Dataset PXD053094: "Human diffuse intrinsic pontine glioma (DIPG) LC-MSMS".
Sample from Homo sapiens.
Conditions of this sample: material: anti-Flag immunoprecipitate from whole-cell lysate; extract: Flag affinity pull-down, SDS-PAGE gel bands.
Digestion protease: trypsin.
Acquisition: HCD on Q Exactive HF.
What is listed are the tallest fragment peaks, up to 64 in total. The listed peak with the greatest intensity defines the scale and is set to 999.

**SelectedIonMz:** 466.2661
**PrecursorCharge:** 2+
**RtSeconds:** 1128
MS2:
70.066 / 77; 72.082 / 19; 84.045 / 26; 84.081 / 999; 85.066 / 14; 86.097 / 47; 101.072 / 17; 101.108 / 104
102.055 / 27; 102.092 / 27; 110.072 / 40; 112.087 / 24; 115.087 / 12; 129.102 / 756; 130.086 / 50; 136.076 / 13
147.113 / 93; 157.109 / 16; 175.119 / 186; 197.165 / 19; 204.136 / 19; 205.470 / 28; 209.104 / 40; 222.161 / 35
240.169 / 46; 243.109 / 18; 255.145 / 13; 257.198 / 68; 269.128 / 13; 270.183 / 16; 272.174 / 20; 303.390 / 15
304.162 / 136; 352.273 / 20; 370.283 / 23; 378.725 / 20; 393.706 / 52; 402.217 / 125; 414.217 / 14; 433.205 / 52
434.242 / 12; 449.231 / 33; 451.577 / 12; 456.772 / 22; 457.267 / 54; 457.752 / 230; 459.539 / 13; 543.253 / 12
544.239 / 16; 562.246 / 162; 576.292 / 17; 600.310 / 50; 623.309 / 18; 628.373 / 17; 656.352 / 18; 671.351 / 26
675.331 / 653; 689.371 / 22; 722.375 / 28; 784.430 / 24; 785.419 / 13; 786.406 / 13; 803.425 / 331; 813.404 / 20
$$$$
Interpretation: KKLEEER [high, 98%]
Modifications: none
Error: +4.5 ppm
Share of listed intensity explained: 66%
Bonds covered: 6 of 6
Neutral mass: 930.518 Da
Stretches of unproven order: none
Fragment matches:
84.081: immonium K-NH3
675.331: y5
803.425: y6
457.752: parent-NH3²⁺
175.119: y1
562.246: y4
304.162: y2
402.217: y6²⁺
101.108: a1
257.198: b2
393.706: y6-NH3²⁺
433.205: y3
86.097: immonium L/I
240.169: b2-NH3
102.055: immonium E
84.045: immonium E-H2O
112.087: immonium R-NH3
370.283: b3
352.273: b3-H2O
628.373: b5
157.109: y1-H2O
544.239: y4-H2O
786.406: y6-NH3
785.419: y6-H2O